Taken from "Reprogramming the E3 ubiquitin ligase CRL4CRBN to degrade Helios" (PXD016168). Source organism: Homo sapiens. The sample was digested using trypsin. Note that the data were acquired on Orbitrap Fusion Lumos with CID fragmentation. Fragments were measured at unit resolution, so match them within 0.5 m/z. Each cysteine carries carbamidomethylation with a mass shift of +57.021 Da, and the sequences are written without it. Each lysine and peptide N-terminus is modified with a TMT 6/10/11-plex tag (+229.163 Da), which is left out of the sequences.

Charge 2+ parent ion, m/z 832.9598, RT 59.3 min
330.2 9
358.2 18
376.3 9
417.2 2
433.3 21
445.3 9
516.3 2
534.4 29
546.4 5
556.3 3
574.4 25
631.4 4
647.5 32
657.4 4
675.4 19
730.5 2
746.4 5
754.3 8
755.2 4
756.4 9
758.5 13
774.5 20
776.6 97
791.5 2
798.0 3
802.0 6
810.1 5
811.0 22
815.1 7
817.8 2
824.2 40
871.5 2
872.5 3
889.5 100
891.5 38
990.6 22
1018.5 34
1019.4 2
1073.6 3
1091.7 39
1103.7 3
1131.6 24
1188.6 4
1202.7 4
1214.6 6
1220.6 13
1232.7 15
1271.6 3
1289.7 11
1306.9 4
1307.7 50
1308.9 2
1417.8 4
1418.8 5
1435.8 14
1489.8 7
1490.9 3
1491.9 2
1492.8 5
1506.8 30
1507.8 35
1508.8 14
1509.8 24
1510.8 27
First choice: QSETVDELTGK
Confidence in the match: 0.99
Modified residues: only the fixed ones | Molecular formula: C65[13C]8H123N15[15N]2O26 | Calculated mass: 1663.9034 Da | Precursor mass error: +1.0 ppm | Share of listed intensity explained: 75% | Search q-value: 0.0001 | Organism: Homo sapiens | Measured neutral mass: 1663.905 Da | Order taken from the database: none
Ion assignments:
| m/z | ion |
|---|---|
| 330.2 | a1 |
| 358.2 | b1 |
| 376.3 | y1 |
| 417.2 | a2 |
| 433.3 | y2 |
| 445.3 | b2 |
| 516.3 | y3-18 |
| 534.4 | y3 |
| 556.3 | b3-18 |
| 574.4 | b3 |
| 647.5 | y4 |
| 657.4 | b4-18 |
| 675.4 | b4 |
| 746.4 | a5 |
| 756.4 | b5-18 |
| 758.5 | y5-18 |
| 774.5 | b5 |
| 776.6 | y5 |
| 824.2 | p-18^2+ |
| 871.5 | b6-18 |
| 872.5 | b6-17 |
| 889.5 | b6 |
| 891.5 | y6 |
| 990.6 | y7 |
| 1018.5 | b7 |
| 1019.4 | b7 13C |
| 1073.6 | y8-18 |
| 1091.7 | y8 |
| 1103.7 | a8 |
| 1131.6 | b8 |
| 1202.7 | y9-18 |
| 1214.6 | b9-18 |
| 1220.6 | y9 |
| 1232.7 | b9 |
| 1271.6 | b10-18 |
| 1289.7 | b10 |
| 1307.7 | y10 |
| 1308.9 | y10 13C |